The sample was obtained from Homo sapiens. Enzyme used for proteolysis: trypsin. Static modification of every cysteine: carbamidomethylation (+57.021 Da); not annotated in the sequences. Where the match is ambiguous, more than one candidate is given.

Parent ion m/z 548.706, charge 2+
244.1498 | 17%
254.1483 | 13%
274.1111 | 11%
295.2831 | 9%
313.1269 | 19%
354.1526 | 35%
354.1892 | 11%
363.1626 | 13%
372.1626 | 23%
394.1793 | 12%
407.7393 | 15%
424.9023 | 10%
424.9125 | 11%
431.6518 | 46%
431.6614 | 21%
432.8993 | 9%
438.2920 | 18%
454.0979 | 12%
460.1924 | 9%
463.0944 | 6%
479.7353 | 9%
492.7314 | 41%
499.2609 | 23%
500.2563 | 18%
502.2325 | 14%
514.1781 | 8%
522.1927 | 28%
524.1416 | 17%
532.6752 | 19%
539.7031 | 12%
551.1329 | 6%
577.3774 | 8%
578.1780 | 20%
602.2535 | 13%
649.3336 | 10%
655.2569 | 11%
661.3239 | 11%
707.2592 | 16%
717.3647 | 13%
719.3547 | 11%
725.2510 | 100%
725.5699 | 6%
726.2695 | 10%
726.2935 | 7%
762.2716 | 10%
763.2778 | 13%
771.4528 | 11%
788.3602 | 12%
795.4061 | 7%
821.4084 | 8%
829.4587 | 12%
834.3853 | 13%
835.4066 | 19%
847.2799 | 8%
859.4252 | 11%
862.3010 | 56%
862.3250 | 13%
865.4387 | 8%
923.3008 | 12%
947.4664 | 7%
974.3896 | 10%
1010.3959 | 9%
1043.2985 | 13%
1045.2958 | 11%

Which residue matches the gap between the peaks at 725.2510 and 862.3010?
Here the gap is 137.0500, a match for histidine (H) with its residue mass of 137.0589.

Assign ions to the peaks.
y3 +Y(ph)CR at 578.18, y4 +F at 725.25, y5 +H at 862.30, y5^2 at 431.66, b3 +SFH at 372.16, b5 +FY(ph) at 762.27, b3-H2O at 354.15, p-H2O^2 at 539.70, internal FY(ph)C at 551.13

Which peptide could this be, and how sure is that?
1. SFHFY(ph)CR, very high

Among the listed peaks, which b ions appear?
b3 and b5.

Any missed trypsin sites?
Missed sites: 0.

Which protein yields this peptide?
Zinc finger and BTB domain-containing protein 40 (ZBTB40, Q9NUA8), residues 744 to 750.

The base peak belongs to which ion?
What appears at m/z 725.2510 is y4, namely the last 4 residues (FYCR), charge 1+.